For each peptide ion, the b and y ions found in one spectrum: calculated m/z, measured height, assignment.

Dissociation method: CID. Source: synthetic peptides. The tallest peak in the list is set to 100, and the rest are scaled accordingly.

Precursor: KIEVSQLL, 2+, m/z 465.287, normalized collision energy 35
132.102 : 3 <y1>;
242.186 : 3 <b2>;
245.186 : 20 <y2>;
343.198 : 4 <b6++>;
371.229 : 13 <b3>;
373.245 : 5 <y3>;
399.740 : 58 <b7++>;
470.297 : 7 <b4>;
557.329 : 7 <b5>;
559.345 : 12 <y5>;
685.388 : 69 <b6>;
688.388 : 5 <y6>;
798.472 : 100 <b7>

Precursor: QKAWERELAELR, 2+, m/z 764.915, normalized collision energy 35
288.203 : 75 <y2>;
443.759 : 10 <y7++>;
488.283 : 10 <y4>;
601.367 : 35 <y5>;
636.838 : 15 <y10++>;
643.320 : 5 <b5>;
677.859 : 5 <b11++>;
700.886 : 20 <y11++>;
730.409 : 25 <y6>;
886.510 : 20 <y7>;
928.464 : 10 <b7>;
1041.548 : 5 <b8>;
1112.585 : 10 <b9>;
1241.627 : 100 <b10>;
1354.711 : 20 <b11>

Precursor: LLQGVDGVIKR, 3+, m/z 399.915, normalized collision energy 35
175.119 : 5 <y1>;
227.175 : 21 <b2>;
286.698 : 7 <y5++>;
344.211 : 2 <y6++>;
355.234 : 10 <b3>;
393.745 : 5 <y7++>;
416.298 : 2 <y3>;
422.256 : 36 <y8++>;
486.285 : 100 <y9++>;
511.324 : 2 <b5>;
512.313 : 5 <b10++>;
515.366 : 1 <y4>;
542.827 : 16 <y10++>;
572.388 : 2 <y5>;
626.351 : 3 <b6>

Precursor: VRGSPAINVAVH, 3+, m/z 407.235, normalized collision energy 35
156.077 : 4 <y1>;
157.103 : 1 <b3++>;
200.619 : 4 <b4++>;
213.129 : 2 <y4++>;
249.145 : 8 <b5++>;
255.145 : 8 <y2>;
256.177 : 3 <b2>;
270.150 : 33 <y5++>;
284.664 : 42 <b6++>;
313.198 : 30 <b3>;
326.182 : 80 <y3>;
341.206 : 100 <b7++>;
362.211 : 7 <y7++>;
398.227 : 67 <b8++>;
425.251 : 32 <y4>;
447.761 : 68 <b9++>;
454.253 : 2 <y9++>;
482.764 : 2 <y10++>;
483.280 : 13 <b10++>;
497.283 : 14 <b5>;
532.814 : 7 <b11++>;
539.294 : 80 <y5>;
560.815 : 5 <y11++>;
568.320 : 63 <b6>;
652.378 : 6 <y6>;
681.404 : 17 <b7>;
795.447 : 5 <b8>

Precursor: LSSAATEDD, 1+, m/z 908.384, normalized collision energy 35
430.230 : 6 <b5>;
479.162 : 12 <y4>;
531.277 : 11 <b6>;
550.199 : 8 <y5>;
621.236 : 10 <y6>;
660.320 : 40 <b7>;
708.268 : 27 <y7>;
775.347 : 100 <b8>;
795.300 : 4 <y8>

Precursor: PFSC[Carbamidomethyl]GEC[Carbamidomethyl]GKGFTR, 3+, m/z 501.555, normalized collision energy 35
245.128 : 8 <b2>;
332.160 : 2 <b3>;
413.205 : 9 <y7++>;
423.235 : 1 <y3>;
477.727 : 1 <y8++>;
480.257 : 10 <y4>;
492.191 : 7 <b4>;
586.253 : 10 <y10++>;
614.250 : 1 <b11++>;
629.769 : 100 <y11++>;
665.373 : 3 <y6>;
678.255 : 2 <b6>;
703.303 : 40 <y12++>;
825.404 : 2 <y7>